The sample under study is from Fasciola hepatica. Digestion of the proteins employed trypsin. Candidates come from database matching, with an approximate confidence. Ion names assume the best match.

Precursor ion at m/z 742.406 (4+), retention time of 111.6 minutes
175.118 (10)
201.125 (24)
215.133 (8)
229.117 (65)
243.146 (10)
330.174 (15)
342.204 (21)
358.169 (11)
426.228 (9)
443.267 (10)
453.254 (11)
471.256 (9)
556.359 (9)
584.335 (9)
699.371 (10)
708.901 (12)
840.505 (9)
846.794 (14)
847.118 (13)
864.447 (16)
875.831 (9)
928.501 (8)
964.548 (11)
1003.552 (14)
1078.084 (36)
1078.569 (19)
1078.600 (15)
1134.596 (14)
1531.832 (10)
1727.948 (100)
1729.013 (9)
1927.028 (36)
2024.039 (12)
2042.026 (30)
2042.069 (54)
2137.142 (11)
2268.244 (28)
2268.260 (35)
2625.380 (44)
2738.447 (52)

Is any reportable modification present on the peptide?
No, nothing to report.

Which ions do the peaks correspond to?
y1 = 175.118, a2 = 201.125, b2 = 229.117, b3 = 342.204, y4-NH3 = 471.256, b8 = 699.371, y12^2 = 708.901, y8 = 840.505, y24^3 = 846.794, y16^2 = 928.501, y9 = 1003.552, y19^2 = 1078.084, y13 = 1531.832, y15 = 1727.948, y17 = 1927.028, y18-H2O = 2024.039, y18 = 2042.069, y19-H2O = 2137.142, y20 = 2268.244, y25 = 2625.380, y26 = 2738.447

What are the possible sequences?
VELSGGGVLLDAQPVDEKRYPLAAVVDR - confident, 99%

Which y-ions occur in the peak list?
y1, y8, y9, y12, y13, y15, y16, y17, y18, y19, y20, y24, y25 and y26.

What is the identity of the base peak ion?
For m/z 1727.948, the assignment is y15: the last 15 residues (PVDEKRYPLAAVVDR), charge 1+.

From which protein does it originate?
Aminopeptidase W07G4.4 (D915_010599, A0A4E0R9M5), residues 12 to 39.

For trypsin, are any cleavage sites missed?
Count: 2. Location: after K18 and R19.